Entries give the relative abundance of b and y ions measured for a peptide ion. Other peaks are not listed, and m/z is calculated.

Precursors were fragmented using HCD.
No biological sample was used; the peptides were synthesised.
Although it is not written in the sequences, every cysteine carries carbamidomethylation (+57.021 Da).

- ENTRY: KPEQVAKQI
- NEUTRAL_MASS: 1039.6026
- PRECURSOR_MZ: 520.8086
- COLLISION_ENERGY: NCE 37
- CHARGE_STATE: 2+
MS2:
132.102[0.10] <y1+>;226.155[0.31] <b2+>;260.160[0.23] <y2+>;279.684[0.01] <y5++>;355.198[0.07] <b3+>
388.255[0.20] <y3+>;455.261[0.23] <b8++>;456.761[0.07] <y8++>;459.293[0.13] <y4+>;483.256[0.13] <b4+>
558.361[0.03] <y5+>;582.325[0.47] <b5+>;653.362[1.00] <b6+>;686.420[0.03] <y6+>;781.457[0.92] <b7+>
815.462[0.07] <y7+>;909.515[0.02] <b8+>;912.515[0.15] <y8+>
$$$$

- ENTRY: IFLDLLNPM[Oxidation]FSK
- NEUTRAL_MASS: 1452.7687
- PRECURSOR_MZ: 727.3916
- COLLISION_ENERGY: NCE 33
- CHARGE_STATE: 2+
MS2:
147.113[0.06] <y1+>;234.145[0.08] <y2+>;261.160[1.00] <b2+>;374.244[0.07] <b3+>;381.213[0.16] <y3+>
489.271[0.27] <b4+>;528.249[0.05] <y4+>;602.355[0.08] <b5+>;625.301[0.86] <y5+>;739.344[0.36] <y6+>
852.428[0.24] <y7+>;965.512[0.11] <y8+>;1080.539[0.22] <y9+>;1193.623[0.19] <y10+>;1340.692[0.03] <y11+>
$$$$

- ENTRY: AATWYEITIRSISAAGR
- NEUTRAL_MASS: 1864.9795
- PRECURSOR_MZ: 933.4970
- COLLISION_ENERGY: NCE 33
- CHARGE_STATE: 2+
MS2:
175.119[0.71] <y1+>;244.129[0.22] <b3+>;303.178[0.13] <y3+>;461.247[0.11] <y5+>;516.301[0.14] <y10++>
572.844[1.00] <y11++>;593.272[0.15] <b5+>;637.365[0.16] <y12++>;661.363[0.43] <y7+>;718.896[0.16] <y13++>
722.314[0.12] <b6+>;811.936[0.22] <y14++>;862.460[0.24] <y15++>;930.548[0.12] <y9+>;1205.631[0.14] <b10+>
1492.779[0.11] <b13+>;1563.817[0.22] <b14+>;1691.875[0.23] <b16+>
$$$$

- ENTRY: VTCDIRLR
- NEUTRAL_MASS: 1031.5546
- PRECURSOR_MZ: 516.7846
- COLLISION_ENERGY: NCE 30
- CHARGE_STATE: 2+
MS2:
175.119[0.51] <y1+>;201.123[0.17] <b2+>;279.198[1.00] <y4++>;288.203[0.08] <y2+>;336.711[0.06] <y5++>
416.727[0.20] <y6++>;444.304[0.02] <y3+>;467.250[0.43] <y7++>;476.181[0.09] <b4+>;557.388[0.16] <y4+>
672.415[0.05] <y5+>;745.366[0.12] <b6+>;832.446[0.12] <y6+>;858.450[0.09] <b7+>;933.493[0.05] <y7+>
$$$$

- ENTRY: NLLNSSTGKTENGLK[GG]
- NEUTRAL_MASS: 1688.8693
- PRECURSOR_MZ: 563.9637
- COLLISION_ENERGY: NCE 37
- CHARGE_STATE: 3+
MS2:
228.134[0.59] <b2+>;261.156[1.00] <y1+>;341.218[0.21] <b3+>;374.240[0.16] <y2+>;431.261[0.09] <y3+>
455.261[0.02] <b4+>;545.304[0.06] <y4+>;574.799[0.02] <y10++>;618.315[0.08] <y11++>;674.347[0.03] <y5+>
675.336[0.06] <y12++>;775.394[0.06] <y6+>;903.489[0.06] <y7+>;915.489[0.02] <b9+>;960.511[0.11] <y8+>
1061.559[0.08] <y9+>;1148.591[0.07] <y10+>;1235.623[0.07] <y11+>
$$$$

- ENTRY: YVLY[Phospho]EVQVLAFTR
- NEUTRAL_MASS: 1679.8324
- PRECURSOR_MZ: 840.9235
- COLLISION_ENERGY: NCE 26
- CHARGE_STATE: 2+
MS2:
175.119[0.11] <y1+>;263.139[0.65] <b2+>;276.167[0.22] <y2+>;376.223[0.20] <b3+>;423.235[0.41] <y3+>
494.272[0.70] <y4+>;607.356[0.78] <y5+>;619.253[0.23] <b4+>;706.425[0.45] <y6+>;709.858[1.00] <y11++>
748.295[0.26] <b5+>;759.392[0.10] <y12++>;834.483[0.83] <y7+>;847.364[0.16] <b6+>;933.552[0.45] <y8+>
975.422[0.18] <b7+>;1062.594[0.58] <y9+>;1074.491[0.24] <b8+>;1187.575[0.09] <b9+>;1258.612[0.09] <b10+>
1305.624[0.70] <y10+>;1405.680[0.02] <b11+>;1418.708[0.45] <y11+>
$$$$

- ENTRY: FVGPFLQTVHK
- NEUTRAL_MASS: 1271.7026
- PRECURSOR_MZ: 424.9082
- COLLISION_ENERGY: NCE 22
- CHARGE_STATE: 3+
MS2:
147.113[0.03] <y1+>;247.144[0.12] <b2+>;284.172[0.04] <y2+>;383.240[0.01] <y3+>;436.753[0.02] <y7++>
484.288[0.07] <y4+>;485.279[0.12] <y8++>;513.790[1.00] <y9++>;548.287[0.04] <b5+>;563.324[0.14] <y10++>
612.346[0.08] <y5+>;725.430[0.06] <y6+>;872.499[0.04] <y7+>
$$$$

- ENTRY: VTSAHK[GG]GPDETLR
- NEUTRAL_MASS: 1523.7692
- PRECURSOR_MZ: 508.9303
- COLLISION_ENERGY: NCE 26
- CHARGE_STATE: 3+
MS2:
175.119[0.01] <y1+>;201.123[0.17] <b2+>;365.690[0.04] <y6++>;369.698[0.01] <b6++>;389.251[0.02] <y3+>
394.201[0.02] <y7++>;504.249[0.03] <b9++>;515.270[0.04] <y8++>;518.293[0.04] <y4+>;583.799[0.10] <y9++>
619.318[0.07] <y10++>;633.320[0.03] <y5+>;662.834[1.00] <y11++>;713.358[0.78] <y12++>;730.373[0.05] <y6+>
787.394[0.09] <y7+>;795.411[0.02] <b7+>;1029.532[0.03] <y8+>
$$$$

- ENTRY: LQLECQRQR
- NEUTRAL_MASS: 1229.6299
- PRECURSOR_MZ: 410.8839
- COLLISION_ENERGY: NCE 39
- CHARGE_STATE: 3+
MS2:
175.119[1.00] <y1+>;230.143[0.02] <y3++>;242.150[0.24] <b2+>;294.172[0.09] <y4++>;303.178[0.39] <y2+>
374.188[0.42] <y5++>;438.709[0.24] <y6++>;459.279[0.03] <y3+>;495.251[0.51] <y7++>;559.280[0.14] <y8++>
587.337[0.03] <y4+>;747.368[0.04] <y5+>;876.410[0.03] <y6+>
$$$$

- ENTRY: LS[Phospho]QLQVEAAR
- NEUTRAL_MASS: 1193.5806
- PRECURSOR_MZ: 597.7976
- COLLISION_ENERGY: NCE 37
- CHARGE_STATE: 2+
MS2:
175.119[0.24] <y1+>;246.156[0.08] <y2+>;281.090[0.03] <b2+>;317.193[0.30] <y3+>;446.236[0.52] <y4+>
545.304[0.82] <y5+>;673.363[1.00] <y6+>;786.447[0.62] <y7+>;914.505[0.10] <y8+>
$$$$

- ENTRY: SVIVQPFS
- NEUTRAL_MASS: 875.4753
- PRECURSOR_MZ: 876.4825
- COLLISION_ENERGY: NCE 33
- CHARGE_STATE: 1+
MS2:
187.108[0.43] <b2+>;253.118[0.19] <y2+>;300.192[1.00] <b3+>;350.171[0.47] <y3+>;399.260[0.28] <b4+>
478.230[0.04] <y4+>;527.319[0.02] <b5+>
$$$$

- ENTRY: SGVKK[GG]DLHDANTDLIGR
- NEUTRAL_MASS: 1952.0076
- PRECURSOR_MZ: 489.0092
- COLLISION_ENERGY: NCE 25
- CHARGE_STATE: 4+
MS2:
173.116[0.04] <y3++>;175.119[0.06] <y1+>;229.658[0.07] <y4++>;232.140[0.58] <y2+>;337.695[0.02] <y6++>
345.224[0.79] <y3+>;427.218[0.02] <b11+++>;458.309[0.58] <y4+>;460.900[0.03] <b12+++>;490.270[0.02] <b8++>
499.243[0.08] <b13+++>;547.783[0.04] <b9++>;573.336[0.13] <y5+>;583.302[0.08] <b10++>;622.666[0.03] <y16+++>
640.323[0.42] <b11++>;690.847[0.23] <b12++>;729.389[0.03] <b6+>;748.360[1.00] <b13++>;791.403[0.04] <y13++>
804.902[0.26] <b14++>;842.473[0.02] <b7+>
$$$$

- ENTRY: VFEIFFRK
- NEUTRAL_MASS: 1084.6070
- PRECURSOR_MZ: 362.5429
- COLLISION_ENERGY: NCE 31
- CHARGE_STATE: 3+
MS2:
147.113[0.13] <y1+>;247.144[0.05] <b2+>;299.179[0.13] <y4++>;303.214[0.09] <y2+>;355.721[0.10] <y5++>
376.187[0.04] <b3+>;420.242[0.06] <y6++>;450.282[0.36] <y3+>;470.258[0.04] <b7++>;493.777[0.08] <y7++>
597.351[1.00] <y4+>;710.435[0.83] <y5+>;839.477[0.26] <y6+>
$$$$